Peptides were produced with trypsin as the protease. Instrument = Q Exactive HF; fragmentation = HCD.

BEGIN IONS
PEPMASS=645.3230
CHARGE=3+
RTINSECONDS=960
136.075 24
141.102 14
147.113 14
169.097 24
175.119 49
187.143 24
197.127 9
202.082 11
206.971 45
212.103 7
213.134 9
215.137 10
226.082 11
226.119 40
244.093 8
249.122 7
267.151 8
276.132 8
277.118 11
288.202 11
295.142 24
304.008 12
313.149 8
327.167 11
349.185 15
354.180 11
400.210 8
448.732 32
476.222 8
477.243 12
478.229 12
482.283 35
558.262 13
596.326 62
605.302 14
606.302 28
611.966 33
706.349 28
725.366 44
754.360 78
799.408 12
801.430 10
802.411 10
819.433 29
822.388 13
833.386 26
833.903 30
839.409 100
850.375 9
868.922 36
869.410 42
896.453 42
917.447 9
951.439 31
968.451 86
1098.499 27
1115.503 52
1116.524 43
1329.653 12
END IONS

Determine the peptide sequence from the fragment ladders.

Taking the precursor at m/z 645.3230 with its charge of 3+, we get a neutral mass of 1932.947 Da.

y ions read from the C-terminal end; the starting point is water plus a proton (19.018):
y1 175.119: +156.101 = R
y2 288.202: +113.083 = L/I
y4 482.283: +194.081 = a gap (could be G + H, in either order)
y5 596.326: +114.043 = N
y6 725.366: +129.040 = E
y7 839.409: +114.043 = N
y8 968.451: +129.042 = E
y? 1329.653: +361.202 = a gap, not read here
Mass difference, last y ion to MH+: 604.30 = a gap, not read here

b-ion ladder, read starting at the N-terminus, from a single proton (1.007):
b2 202.082: +201.075 = a gap (could be N + S, in either order)
b4 477.243: +275.161 = a gap (could be F + K, in either order)
b5 605.302: +128.059 = Q
b6 706.349: +101.047 = T
b7 819.433: +113.084 = L/I

Given the precursor mass, the b ion at 819.433 and the y ion at 968.451 break bonds that are 147.08 apart: F

The steps fix [201.075][275.161]QTLFENEN[194.081]LR, where a mass stands for residues that they leave open. I and L are not distinguished.

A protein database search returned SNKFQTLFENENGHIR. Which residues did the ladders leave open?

201.075: SN, 201.075 by calculation
275.161: KF, 275.163 by calculation
194.081: GH, 194.080 by calculation
The peptide's calculated mass is 1932.944 Da.

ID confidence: 99%
Marked peaks: 175.119 [y1], 187.143 [int TL-28], 197.127 [int TL-18], 202.082 [b2], 213.134 [y3^2], 215.137 [int TL], 226.082 [int EN-18], 244.093 [int EN], 249.122 [int FE-28], 276.132 [int FQ], 277.118 [int FE], 288.202 [y2], 313.149 [b3-17], 354.180 [y6-18^2], 477.243 [b4], 482.283 [y4], 558.262 [y9^2], 596.326 [y5], 605.302 [b5], 706.349 [b6], 725.366 [y6], 801.430 [b7-18], 802.411 [b7-17], 819.433 [b7], 822.388 [y7-17], 839.409 [y7], 968.451 [y8], 1098.499 [y9-17], 1329.653 [y11]